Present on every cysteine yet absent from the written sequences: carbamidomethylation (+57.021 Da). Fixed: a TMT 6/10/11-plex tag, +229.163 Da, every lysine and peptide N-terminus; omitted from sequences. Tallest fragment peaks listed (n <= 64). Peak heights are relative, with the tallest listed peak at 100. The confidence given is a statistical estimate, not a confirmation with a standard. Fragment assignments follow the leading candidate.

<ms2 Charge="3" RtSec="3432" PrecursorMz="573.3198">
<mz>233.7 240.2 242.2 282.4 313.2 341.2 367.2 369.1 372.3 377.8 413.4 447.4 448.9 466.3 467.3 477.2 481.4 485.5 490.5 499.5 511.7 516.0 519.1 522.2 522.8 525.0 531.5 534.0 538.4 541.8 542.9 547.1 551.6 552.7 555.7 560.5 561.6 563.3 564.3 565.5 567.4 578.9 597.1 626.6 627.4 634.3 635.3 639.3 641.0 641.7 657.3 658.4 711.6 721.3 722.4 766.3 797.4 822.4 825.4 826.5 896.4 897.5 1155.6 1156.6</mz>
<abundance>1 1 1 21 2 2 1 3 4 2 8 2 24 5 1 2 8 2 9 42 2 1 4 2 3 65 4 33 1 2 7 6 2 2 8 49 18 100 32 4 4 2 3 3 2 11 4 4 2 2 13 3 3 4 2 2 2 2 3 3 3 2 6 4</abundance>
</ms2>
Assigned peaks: 282.4 [y5++], 369.1 [y3], 372.3 [b2], 448.9 [b8++], 466.3 [y4], 467.3 [y4 isotope], 490.5 [b9-H2O++], 499.5 [b9++], 531.5 [y11++], 534.0 [b10-H2O++], 542.9 [b10++], 563.3 [y5], 564.3 [y5 isotope], 634.3 [y6], 635.3 [y6 isotope], 639.3 [b5-H2O], 657.3 [b5], 658.4 [b5 isotope], 721.3 [y7], 722.4 [y7 isotope], 797.4 [a7], 822.4 [y8], 825.4 [b7], 896.4 [b8], 897.5 [b8 isotope], 1155.6 [b11], 1156.6 [b11 isotope]
Putative IDs:
1. AAPSTPAATSAPPPPR | very high, 99%
Molecular formula: C73[13C]4H125N20[15N]O23 | Precursor error: +0.8 ppm | Protein: Transmembrane protein (PAPYR_3475, A0ABQ8UMN6) | Measured neutral mass: 1716.938 Da

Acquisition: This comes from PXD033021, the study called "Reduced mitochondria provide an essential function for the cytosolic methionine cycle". Derived from Paratrimastix pyriformis. Conditions of this sample: material: cells; tmt channels: differential centrifugation subcellular fractions (LOPIT). Digestion of the proteins employed trypsin. Instrument and fragmentation method: Orbitrap Fusion, CID. Fragments were measured at unit resolution, so match them within 0.5 m/z.